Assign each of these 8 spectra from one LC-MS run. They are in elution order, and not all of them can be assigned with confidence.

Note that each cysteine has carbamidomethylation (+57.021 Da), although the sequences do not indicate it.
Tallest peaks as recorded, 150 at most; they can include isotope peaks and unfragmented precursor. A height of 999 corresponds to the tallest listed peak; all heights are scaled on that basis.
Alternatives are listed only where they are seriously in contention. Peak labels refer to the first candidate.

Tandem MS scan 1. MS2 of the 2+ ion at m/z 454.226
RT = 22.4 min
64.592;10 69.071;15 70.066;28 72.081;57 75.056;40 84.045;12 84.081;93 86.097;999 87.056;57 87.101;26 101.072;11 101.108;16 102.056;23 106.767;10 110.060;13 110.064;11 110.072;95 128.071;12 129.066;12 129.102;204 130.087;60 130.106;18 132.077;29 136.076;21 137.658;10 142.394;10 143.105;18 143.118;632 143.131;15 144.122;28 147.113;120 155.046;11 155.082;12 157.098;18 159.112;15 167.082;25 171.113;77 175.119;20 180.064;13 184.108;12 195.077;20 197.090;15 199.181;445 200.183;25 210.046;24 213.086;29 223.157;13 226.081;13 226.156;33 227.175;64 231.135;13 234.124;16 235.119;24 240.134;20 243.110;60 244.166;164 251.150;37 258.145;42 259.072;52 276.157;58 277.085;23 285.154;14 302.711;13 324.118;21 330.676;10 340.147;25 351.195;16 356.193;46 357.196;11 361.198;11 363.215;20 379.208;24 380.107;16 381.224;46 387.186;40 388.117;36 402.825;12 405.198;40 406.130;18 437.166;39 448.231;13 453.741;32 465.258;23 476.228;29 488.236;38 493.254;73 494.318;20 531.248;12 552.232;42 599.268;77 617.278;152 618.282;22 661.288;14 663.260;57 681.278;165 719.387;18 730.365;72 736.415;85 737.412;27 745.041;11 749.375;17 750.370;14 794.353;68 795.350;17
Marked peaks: 147.11 y1, 276.16 y2, 405.20 y3, 552.23 y4, 681.28 y5, 794.35 y6, 227.18 b2, 129.10 y1-18, 130.09 y1-17, 258.15 y2-18, 387.19 y3-18, 488.24 y4-64, 617.28 y5-64, 663.26 y5-18, 730.37 y6-64, 199.18 a2, 277.09 internal EM(ox), 388.12 internal EM(ox)E-18, 406.13 internal EM(ox)E, 84.05 E-18 immonium, 84.08 K-17 immonium, 86.10 L/I immonium, 101.11 K immonium, 102.06 E immonium, 87.10 L/I immonium+i, 130.11 y1-18+i, 200.18 a2+i, 618.28 y5-64+i, 795.35 y6+i
Best match: LIEM(ox)EEK
Est. probability: 0.95

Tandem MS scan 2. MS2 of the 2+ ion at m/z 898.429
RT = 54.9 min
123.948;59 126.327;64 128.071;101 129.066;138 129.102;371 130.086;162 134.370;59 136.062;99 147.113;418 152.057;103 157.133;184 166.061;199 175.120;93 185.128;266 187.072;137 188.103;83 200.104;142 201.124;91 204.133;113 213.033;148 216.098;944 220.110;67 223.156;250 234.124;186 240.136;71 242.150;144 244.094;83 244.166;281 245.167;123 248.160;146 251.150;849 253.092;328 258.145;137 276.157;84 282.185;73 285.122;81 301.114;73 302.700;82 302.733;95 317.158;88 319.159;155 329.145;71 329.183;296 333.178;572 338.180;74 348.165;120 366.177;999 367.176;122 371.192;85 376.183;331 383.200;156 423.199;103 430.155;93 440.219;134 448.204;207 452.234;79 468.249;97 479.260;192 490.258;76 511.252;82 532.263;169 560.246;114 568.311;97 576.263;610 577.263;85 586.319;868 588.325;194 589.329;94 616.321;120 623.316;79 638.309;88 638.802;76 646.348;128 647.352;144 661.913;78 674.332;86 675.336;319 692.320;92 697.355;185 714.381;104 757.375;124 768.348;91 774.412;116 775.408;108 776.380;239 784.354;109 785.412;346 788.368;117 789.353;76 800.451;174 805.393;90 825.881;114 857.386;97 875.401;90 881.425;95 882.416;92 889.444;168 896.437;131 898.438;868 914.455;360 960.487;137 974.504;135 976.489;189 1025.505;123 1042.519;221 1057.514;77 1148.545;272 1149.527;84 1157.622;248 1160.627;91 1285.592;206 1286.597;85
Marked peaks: nothing assigned
Best match: none found

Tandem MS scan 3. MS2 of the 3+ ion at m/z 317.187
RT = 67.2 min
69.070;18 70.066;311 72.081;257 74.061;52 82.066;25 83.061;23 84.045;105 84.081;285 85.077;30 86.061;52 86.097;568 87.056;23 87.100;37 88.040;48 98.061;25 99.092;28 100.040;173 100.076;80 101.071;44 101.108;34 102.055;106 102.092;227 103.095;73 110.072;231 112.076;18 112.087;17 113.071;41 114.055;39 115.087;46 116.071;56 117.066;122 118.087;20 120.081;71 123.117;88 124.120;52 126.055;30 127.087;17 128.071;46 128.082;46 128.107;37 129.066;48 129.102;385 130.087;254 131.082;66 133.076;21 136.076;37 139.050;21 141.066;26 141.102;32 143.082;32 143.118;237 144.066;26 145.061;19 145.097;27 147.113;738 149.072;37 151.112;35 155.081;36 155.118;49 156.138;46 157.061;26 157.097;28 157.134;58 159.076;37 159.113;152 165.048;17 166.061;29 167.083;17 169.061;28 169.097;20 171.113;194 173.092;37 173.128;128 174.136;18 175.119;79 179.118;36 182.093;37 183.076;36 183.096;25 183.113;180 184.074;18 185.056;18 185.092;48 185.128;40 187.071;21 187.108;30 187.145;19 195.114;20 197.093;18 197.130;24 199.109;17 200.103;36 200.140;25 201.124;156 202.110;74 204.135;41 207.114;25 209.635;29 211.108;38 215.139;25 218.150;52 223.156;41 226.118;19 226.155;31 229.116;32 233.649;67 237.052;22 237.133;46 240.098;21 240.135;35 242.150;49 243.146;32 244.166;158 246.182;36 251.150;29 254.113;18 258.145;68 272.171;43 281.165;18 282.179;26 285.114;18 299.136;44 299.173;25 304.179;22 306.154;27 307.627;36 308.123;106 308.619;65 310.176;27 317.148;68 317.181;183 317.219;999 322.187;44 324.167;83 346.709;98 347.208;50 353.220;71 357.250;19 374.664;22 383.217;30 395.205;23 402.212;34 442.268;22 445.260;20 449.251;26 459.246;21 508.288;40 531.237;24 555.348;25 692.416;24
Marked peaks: nothing assigned
Best match: none found

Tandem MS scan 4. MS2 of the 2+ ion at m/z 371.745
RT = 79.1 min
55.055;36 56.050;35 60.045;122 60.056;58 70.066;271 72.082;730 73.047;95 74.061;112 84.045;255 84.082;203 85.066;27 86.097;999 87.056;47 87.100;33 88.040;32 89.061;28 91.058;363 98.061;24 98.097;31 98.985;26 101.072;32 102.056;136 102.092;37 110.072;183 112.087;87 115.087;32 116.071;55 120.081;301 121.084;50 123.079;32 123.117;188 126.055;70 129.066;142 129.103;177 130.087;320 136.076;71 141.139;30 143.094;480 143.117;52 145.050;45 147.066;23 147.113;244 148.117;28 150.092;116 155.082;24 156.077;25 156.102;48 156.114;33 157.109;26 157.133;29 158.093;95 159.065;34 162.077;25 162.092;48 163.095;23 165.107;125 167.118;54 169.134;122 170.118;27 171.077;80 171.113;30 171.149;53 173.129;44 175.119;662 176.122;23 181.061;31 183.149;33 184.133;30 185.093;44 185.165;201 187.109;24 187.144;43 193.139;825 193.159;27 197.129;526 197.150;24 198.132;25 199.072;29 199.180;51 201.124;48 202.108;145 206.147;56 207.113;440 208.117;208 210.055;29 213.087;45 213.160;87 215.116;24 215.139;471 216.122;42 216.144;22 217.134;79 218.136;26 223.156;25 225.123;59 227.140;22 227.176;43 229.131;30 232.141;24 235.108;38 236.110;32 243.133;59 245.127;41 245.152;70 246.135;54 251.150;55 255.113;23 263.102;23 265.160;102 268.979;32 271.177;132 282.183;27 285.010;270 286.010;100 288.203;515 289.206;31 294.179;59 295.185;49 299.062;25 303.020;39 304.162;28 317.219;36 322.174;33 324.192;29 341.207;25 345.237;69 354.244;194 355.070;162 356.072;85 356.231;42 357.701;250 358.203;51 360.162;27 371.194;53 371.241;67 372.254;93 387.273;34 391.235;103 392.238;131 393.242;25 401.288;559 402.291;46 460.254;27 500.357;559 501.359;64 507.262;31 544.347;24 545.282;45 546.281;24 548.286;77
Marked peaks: nothing assigned
Best match: no peptide assigned

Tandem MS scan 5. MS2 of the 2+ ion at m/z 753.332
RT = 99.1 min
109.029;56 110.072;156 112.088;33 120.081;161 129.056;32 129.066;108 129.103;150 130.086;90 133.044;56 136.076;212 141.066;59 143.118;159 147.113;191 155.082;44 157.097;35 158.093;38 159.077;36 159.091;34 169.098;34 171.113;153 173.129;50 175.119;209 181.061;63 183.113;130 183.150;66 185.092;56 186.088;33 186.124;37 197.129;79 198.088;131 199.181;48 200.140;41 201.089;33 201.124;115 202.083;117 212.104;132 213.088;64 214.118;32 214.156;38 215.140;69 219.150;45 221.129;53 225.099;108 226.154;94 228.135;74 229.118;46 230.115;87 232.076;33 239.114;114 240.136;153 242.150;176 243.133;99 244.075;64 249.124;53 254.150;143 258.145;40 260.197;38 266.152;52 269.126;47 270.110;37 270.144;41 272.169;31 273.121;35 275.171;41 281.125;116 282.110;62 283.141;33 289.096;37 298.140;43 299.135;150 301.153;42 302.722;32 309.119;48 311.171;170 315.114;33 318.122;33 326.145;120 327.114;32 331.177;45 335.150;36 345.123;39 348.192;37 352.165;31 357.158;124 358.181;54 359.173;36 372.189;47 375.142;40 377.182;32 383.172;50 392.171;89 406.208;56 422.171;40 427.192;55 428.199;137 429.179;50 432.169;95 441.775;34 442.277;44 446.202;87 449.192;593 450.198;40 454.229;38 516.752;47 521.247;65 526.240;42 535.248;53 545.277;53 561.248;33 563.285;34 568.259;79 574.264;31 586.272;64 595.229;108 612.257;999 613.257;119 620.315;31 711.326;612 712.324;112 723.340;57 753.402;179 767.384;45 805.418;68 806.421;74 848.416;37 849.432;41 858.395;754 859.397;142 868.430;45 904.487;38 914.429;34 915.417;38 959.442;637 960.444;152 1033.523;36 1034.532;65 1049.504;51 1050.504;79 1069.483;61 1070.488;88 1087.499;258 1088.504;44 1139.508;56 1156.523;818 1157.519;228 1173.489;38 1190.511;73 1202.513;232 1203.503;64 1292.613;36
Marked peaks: nothing assigned
Best match: no peptide assigned

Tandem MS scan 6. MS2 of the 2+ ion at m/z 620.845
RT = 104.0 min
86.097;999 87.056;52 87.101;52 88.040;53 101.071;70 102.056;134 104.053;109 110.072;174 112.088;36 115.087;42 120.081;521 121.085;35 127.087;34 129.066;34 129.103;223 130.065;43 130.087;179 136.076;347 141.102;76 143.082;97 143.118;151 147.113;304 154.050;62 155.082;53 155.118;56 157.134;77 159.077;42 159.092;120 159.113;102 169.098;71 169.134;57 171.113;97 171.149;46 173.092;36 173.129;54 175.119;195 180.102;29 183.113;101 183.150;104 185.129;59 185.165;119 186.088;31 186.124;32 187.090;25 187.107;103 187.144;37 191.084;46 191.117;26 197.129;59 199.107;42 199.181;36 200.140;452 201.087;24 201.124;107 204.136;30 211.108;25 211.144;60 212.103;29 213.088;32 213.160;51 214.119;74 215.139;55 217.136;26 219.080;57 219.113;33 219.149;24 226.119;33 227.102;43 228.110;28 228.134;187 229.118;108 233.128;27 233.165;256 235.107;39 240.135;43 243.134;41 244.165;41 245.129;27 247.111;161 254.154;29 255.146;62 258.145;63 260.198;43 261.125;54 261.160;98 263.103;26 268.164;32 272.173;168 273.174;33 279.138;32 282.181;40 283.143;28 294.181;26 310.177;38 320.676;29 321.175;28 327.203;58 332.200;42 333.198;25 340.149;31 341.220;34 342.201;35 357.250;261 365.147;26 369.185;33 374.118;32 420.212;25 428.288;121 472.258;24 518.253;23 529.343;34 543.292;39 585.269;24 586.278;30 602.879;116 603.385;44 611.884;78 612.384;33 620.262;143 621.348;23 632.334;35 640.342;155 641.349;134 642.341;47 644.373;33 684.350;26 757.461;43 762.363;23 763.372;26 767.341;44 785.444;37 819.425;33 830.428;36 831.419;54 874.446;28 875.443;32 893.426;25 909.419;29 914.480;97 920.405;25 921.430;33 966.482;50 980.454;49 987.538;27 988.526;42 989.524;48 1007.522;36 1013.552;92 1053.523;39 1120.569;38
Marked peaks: 147.11 y1, 260.20 y2, 357.25 y3, 428.29 y4, 785.44 y7, 914.48 y8, 1013.55 y9, 228.13 b2, 327.20 b3, 129.10 y1-18, 130.09 y1-17, 211.11 b2-17, 310.18 b3-17, 87.06 a1, 200.14 a2, 282.18 internal IAP, 342.20 internal LVE, 374.12 internal EDE, 86.10 L/I immonium, 88.04 D immonium, 102.06 E immonium, 87.10 L/I immonium+i
Best match: NLVEDEIAPIK
Est. probability: 0.95
Species: Caenorhabditis elegans

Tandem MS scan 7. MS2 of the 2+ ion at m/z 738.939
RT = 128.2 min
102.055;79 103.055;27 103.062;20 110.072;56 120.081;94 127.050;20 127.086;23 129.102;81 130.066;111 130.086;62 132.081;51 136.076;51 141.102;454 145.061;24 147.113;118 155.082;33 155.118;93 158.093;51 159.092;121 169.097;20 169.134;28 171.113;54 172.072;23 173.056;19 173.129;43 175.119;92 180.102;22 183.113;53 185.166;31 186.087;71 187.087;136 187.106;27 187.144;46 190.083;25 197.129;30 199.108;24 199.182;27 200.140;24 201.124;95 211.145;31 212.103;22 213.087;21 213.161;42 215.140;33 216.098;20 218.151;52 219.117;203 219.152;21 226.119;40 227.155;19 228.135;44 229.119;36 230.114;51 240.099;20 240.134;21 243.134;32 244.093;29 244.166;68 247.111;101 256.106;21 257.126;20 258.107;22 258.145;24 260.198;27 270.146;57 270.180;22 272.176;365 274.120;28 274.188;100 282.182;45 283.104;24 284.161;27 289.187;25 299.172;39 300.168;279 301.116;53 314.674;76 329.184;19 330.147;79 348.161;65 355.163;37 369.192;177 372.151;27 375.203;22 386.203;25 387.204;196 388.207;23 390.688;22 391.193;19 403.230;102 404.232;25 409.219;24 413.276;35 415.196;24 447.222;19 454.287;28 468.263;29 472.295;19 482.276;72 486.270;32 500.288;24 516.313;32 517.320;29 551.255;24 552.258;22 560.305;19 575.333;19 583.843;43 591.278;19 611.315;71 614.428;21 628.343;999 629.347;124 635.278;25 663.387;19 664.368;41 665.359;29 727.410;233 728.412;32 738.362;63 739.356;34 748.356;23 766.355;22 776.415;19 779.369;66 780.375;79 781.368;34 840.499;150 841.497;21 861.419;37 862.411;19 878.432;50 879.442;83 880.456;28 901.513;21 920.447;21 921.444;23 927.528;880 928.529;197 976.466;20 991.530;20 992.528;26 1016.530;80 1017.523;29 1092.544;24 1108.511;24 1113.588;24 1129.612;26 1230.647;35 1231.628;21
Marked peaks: nothing assigned
Best match: unknown

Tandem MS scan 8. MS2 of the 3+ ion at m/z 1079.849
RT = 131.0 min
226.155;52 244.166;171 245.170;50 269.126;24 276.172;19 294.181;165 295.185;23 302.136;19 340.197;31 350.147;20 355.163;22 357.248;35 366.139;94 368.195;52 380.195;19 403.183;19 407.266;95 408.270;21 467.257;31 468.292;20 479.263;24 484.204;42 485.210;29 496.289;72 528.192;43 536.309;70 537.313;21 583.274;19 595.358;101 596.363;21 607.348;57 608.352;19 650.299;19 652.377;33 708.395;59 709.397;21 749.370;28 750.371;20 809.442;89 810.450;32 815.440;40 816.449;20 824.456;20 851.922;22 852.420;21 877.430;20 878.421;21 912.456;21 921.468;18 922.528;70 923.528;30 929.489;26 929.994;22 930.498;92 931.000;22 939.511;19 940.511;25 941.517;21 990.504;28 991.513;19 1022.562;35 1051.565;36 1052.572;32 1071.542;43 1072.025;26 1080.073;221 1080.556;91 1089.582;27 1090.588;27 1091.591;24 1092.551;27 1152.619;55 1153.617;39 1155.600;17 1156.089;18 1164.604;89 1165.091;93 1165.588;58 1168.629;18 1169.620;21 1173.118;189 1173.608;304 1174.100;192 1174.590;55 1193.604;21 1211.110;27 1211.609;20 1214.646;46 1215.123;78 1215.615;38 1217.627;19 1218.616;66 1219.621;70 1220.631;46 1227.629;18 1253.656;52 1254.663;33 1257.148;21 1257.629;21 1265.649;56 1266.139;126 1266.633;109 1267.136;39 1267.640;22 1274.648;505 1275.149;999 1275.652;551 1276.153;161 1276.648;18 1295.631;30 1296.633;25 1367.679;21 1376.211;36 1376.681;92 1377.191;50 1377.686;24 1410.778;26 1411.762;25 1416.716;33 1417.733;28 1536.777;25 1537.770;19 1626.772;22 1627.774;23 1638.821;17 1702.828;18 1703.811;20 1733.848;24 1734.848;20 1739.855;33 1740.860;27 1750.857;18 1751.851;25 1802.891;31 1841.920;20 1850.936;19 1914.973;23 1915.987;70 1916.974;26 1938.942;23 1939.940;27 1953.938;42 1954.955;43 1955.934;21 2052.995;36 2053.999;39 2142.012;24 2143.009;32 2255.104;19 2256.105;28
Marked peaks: nothing assigned
Best match: no peptide assigned

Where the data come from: The study covers Caenorhabditis elegans and Homo sapiens. Digestion protease: trypsin. The measurements used Q Exactive HF as the mass spectrometer and HCD for fragmentation.